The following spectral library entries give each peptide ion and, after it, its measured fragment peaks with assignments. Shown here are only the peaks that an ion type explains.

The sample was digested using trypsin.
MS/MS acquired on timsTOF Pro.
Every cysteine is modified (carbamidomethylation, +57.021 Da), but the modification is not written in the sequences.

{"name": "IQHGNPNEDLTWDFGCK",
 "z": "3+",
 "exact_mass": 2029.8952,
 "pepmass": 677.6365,
 "ions": {"309.128": [6, "internal HGN"],"364.163": [12, "y3"],"379.205": [6, "b3"],"436.228": [5, "b4"],"456.171": [12, "internal PNED"],"511.232": [29, "y4"],"522.275": [8, "a5"],"533.244": [9, "b5-17"],"550.270": [52, "b5"],"626.256": [62, "y5"],"647.321": [4, "b6"],"732.318": [6, "y12-18^2"],"761.368": [33, "b7"],"795.307": [8, "y6-17"],"812.336": [93, "y6"],"890.407": [20, "b8"],"913.384": [100, "y7"],"988.409": [17, "b9-17"],"1005.435": [87, "b9"],"1026.464": [23, "y8"],"1101.490": [7, "b10-17"],"1118.517": [15, "b10"],"1141.495": [23, "y9"],"1201.545": [18, "b11-18"],"1219.568": [18, "b11"],"1270.545": [5, "y10"],"1463.634": [5, "y12-18"],"1481.632": [10, "y12"],"1771.748": [17, "y15-18"],"1900.792": [5, "y16-17"]}}
Estimated confidence: very strong, 99%

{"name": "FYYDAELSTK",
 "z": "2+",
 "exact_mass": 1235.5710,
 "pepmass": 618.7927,
 "ions": {"248.159": [1, "y2"],"251.102": [1, "internal YD-28"],"279.095": [5, "internal YD"],"283.142": [25, "a2"],"299.137": [3, "internal YY-28"],"311.137": [6, "b2"],"314.170": [1, "internal AEL"],"316.112": [8, "internal DAE"],"327.133": [1, "internal YY"],"335.191": [13, "y3"],"350.132": [5, "internal YDA"],"401.199": [1, "internal AELS"],"429.197": [6, "internal DAEL"],"430.264": [1, "y4-18"],"442.158": [4, "internal YYD"],"448.274": [17, "y4"],"479.175": [14, "internal YDAE"],"513.196": [1, "internal YYDA"],"559.309": [4, "y5-18"],"577.317": [10, "y5"],"630.343": [3, "y6-18"],"648.354": [32, "y6"],"745.368": [5, "y7-18"],"763.381": [58, "y7"],"908.433": [5, "y8-18"],"926.443": [100, "y8"],"1089.505": [19, "y9"]}}
Estimated confidence: very strong, 99%

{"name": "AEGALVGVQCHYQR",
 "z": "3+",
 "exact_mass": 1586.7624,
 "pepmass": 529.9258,
 "ions": {"201.083": [3, "b2"],"258.108": [3, "b3"],"303.181": [5, "y2"],"329.150": [5, "b4"],"341.218": [4, "internal GALV"],"388.163": [3, "internal VQC"],"424.222": [5, "b5-18"],"466.236": [17, "y3"],"603.297": [22, "y4"],"630.314": [8, "y10^2"],"763.328": [45, "y5"],"825.434": [3, "b9"],"874.362": [30, "y6-17"],"891.388": [43, "y6"],"990.460": [16, "y7"],"1030.451": [16, "y8-17"],"1047.475": [100, "y8"],"1146.542": [45, "y9"]}}
Estimated confidence: very strong, 99%